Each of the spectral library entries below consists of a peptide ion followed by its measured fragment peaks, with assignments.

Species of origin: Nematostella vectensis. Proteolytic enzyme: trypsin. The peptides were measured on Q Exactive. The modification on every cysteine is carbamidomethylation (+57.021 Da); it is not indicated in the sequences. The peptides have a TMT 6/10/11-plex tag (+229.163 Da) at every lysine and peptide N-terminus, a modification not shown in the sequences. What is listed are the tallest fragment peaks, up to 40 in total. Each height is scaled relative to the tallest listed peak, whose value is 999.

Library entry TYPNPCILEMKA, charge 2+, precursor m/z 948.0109
110.071;169 136.075;83(Y immonium) 140.047;243 158.136;77 168.065;70 169.133;72 175.118;92 176.159;376 188.159;151 212.102;107(int PN)
230.169;999(tag ion) 258.090;130(int PC) 287.191;142 301.206;89 303.222;172(a1) 307.104;75 313.206;82 331.216;743(b1) 371.173;133(int PCI) 376.275;242
433.296;70 447.311;254(y2) 466.285;310(a2) 475.343;79 476.269;114(b2-18) 494.279;649(b2) 578.351;260(y3) 588.426;82 677.379;100(a4) 705.374;289(b4)
707.394;188(y4) 820.477;196(y5) 962.458;75(b6) 1190.642;198(y8) 1401.735;108(y10) 1402.739;350 1565.800;81 1737.890;98 1738.885;303 1877.994;82
Match confidence: 0.99

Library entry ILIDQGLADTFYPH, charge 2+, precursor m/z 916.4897
110.070;722(H immonium) 120.079;446(F immonium) 136.074;270(Y immonium) 140.045;209 156.075;908(y1) 175.117;177 176.157;111 188.157;75 212.100;74 230.167;828(tag ion)
235.116;940(y2-18) 243.276;146 248.178;96 253.126;999(y2) 283.137;71 315.255;173(a1) 343.250;341(b1) 359.208;84 376.271;403 435.263;162
456.333;260(b2) 569.415;194(b3) 684.440;390(b4) 760.395;169 768.366;139 788.464;112 812.497;190(b5) 869.518;445(b6) 873.474;79 931.426;113
954.605;88(a7) 982.600;243(b7) 1044.509;106 1053.637;133(b8) 1168.662;259(b9) 1251.701;144(b10-18) 1269.707;133(b10) 1388.780;69(a11) 1416.771;90(b11) 1575.780;64
Match confidence: 0.99